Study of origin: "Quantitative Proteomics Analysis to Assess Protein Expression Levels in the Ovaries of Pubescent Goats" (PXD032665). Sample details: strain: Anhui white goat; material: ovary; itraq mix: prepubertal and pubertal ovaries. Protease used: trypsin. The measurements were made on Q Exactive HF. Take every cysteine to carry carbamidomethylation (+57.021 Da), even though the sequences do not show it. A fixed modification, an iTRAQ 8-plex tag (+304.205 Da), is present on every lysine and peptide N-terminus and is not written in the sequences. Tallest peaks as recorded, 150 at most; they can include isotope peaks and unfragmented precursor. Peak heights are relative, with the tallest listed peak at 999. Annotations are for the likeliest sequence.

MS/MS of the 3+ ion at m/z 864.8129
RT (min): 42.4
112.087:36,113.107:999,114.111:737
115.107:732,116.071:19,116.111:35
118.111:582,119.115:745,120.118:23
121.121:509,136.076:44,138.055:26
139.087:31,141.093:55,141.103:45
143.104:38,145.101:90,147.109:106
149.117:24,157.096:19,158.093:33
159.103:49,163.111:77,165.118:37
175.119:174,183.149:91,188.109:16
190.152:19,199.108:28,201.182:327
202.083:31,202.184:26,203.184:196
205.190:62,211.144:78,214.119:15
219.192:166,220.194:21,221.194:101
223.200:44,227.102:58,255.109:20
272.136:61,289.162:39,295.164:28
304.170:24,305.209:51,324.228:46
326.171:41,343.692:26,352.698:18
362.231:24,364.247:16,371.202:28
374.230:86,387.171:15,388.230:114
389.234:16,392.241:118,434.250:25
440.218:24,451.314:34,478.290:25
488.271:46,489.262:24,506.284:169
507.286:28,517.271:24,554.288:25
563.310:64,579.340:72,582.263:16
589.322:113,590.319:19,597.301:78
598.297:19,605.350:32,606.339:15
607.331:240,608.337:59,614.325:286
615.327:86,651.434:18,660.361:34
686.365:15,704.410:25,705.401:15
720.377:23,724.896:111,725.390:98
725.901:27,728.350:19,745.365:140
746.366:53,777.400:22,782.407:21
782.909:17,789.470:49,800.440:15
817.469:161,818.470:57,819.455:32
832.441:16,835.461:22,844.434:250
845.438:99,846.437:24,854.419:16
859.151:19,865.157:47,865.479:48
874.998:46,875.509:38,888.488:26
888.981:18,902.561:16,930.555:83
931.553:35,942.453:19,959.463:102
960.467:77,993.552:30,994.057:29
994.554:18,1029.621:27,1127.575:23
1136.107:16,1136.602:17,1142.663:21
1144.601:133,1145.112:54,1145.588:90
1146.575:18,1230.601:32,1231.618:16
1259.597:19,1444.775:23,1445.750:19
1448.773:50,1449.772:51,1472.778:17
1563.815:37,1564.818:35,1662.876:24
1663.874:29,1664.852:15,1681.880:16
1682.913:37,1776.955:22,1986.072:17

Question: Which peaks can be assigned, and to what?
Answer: 175.119 (y1+ +R); 289.162 (y2+ +N); 388.230 (y3+ +V); 517.271 (y4+ +E); 614.325 (y5+ +P); 745.365 (y6+ +M); 844.434 (y7+ +V); 959.463 (y8+ +D); 1448.773 (y10+ +GK); 724.896 (y10++); 1563.815 (y11+ +D); 782.407 (y11++); 1662.876 (y12+ +V); 888.488 (y13++ +L); 993.552 (y15++ +PI); 392.241 (b1+ +S); 506.284 (b2+ +N); 607.331 (b3+ +T); 817.469 (b5+ +PI); 930.555 (b6+ +L); 1029.621 (b7+ +V); 874.998 (b11++); 158.093 (y1-NH3+); 272.136 (y2-NH3+); 371.202 (y3-NH3+); 597.301 (y5-NH3+); 488.271 (b2-H2O+); 489.262 (b2-NH3+); 589.322 (b3-H2O+); 800.440 (b5-NH3+); 364.247 (a1+); 478.290 (a2+); 579.340 (a3+); 789.470 (a5+); 902.561 (a6+); 183.149 (internal PI-CO); 199.108 (internal TP); 211.144 (internal PI); 214.119 (internal VN); 227.102 (internal PE); 324.228 (internal PIL); 326.171 (internal PEV); 720.377 (internal DGKD); 112.087 (Imm-R-NH3); 113.107 (reporter ion); 114.111 (reporter ion); 115.107 (reporter ion); 116.111 (reporter ion); 118.111 (reporter ion); 119.115 (reporter ion); 120.118 (reporter ion); 121.121 (reporter ion); 389.234 (y3+ isotope); 507.286 (b2+ isotope); 590.319 (b3-H2O+ isotope); 608.337 (b3+ isotope); 615.327 (y5+ isotope); 746.366 (y6+ isotope); 782.909 (y11++ isotope); 818.470 (b5+ isotope); 845.438 (y7+ isotope); 846.437 (y7+ 2nd isotope); 931.553 (b6+ isotope); 960.467 (y8+ isotope); 994.057 (y15++ isotope); 994.554 (y15++ 2nd isotope); 1449.772 (y10+ isotope); 1564.818 (y11+ isotope); 1663.874 (y12+ isotope)

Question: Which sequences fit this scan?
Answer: SNTPILVDGKDVMPEVNR [firm, 99%]

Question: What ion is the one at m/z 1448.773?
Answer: The peak at m/z 1448.773 is the ion y10+, which here means the last 10 residues (GKDVMPEVNR), charge 1+.

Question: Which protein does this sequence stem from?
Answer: Glucose-6-phosphate isomerase (A0A8C2RAT8), residues 115 to 132; it is shared, with other genes numbering 7.